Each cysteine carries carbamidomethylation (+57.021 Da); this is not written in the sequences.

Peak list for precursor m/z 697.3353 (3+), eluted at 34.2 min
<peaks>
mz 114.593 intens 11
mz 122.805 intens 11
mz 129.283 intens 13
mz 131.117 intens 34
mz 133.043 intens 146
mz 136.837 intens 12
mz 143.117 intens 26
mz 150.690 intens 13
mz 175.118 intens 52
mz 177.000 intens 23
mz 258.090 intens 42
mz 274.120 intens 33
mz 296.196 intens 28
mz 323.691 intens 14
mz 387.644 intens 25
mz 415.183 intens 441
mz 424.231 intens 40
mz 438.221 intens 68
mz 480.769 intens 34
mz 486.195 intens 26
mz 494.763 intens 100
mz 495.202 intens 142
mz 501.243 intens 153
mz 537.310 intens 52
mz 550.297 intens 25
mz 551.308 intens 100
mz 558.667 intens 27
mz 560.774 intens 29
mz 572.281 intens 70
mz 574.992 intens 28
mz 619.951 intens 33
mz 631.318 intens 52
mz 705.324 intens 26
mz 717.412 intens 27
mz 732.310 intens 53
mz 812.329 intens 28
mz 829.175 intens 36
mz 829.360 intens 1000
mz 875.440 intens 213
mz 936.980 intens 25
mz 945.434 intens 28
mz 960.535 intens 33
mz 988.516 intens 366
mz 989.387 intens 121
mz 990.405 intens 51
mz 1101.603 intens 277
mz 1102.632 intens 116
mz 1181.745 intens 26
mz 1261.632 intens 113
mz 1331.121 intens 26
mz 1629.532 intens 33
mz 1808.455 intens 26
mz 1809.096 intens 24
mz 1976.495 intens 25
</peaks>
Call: AAEPHAQGLLLCPCAPNDR (0.99)
PTMs: only the fixed ones | Monoisotopic mass: 2088.9833 Da | Error: +0.4 ppm | Explained intensity: 79% | Neutral mass: 2088.984 Da | Residues the ladder does not order: A1-Q7, G8-L9, P16-D18
Fragment matches:
<peaks>
mz 114.593 intens 11 "?"
mz 122.805 intens 11 "?"
mz 129.283 intens 13 "?"
mz 131.117 intens 34 "?"
mz 133.043 intens 146 "imm(C(cam))"
mz 136.837 intens 12 "?"
mz 143.117 intens 26 "?"
mz 150.690 intens 13 "?"
mz 175.118 intens 52 "y1"
mz 177.000 intens 23 "?"
mz 258.090 intens 42 "internal-CP"
mz 274.120 intens 33 "internal-LC"
mz 296.196 intens 28 "?"
mz 323.691 intens 14 "?"
mz 387.644 intens 25 "?"
mz 415.183 intens 441 "y7^2"
mz 424.231 intens 40 "?"
mz 438.221 intens 68 "b9^2"
mz 480.769 intens 34 "?"
mz 486.195 intens 26 "y8-H2O^2"
mz 494.763 intens 100 "b10^2"
mz 495.202 intens 142 "y8^2"
mz 501.243 intens 153 "y4"
mz 537.310 intens 52 "?"
mz 550.297 intens 25 "?"
mz 551.308 intens 100 "b11^2"
mz 558.667 intens 27 "?"
mz 560.774 intens 29 "?"
mz 572.281 intens 70 "y5"
mz 574.992 intens 28 "?"
mz 619.951 intens 33 "?"
mz 631.318 intens 52 "b12^2"
mz 705.324 intens 26 "b7"
mz 717.412 intens 27 "?"
mz 732.310 intens 53 "y6"
mz 812.329 intens 28 "y7-NH3"
mz 829.175 intens 36 "?"
mz 829.360 intens 1000 "y7"
mz 875.440 intens 213 "b9"
mz 936.980 intens 25 "?"
mz 945.434 intens 28 "?"
mz 960.535 intens 33 "?"
mz 988.516 intens 366 "b10"
mz 989.387 intens 121 "y8"
mz 990.405 intens 51 "?"
mz 1101.603 intens 277 "b11"
mz 1102.632 intens 116 "?"
mz 1181.745 intens 26 "?"
mz 1261.632 intens 113 "b12"
mz 1331.121 intens 26 "?"
mz 1629.532 intens 33 "?"
mz 1808.455 intens 26 "?"
mz 1809.096 intens 24 "?"
mz 1976.495 intens 25 "?"
</peaks>

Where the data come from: Experimental condition: run type: standard. Fragmentation: HCD. The peptides are synthetic standards.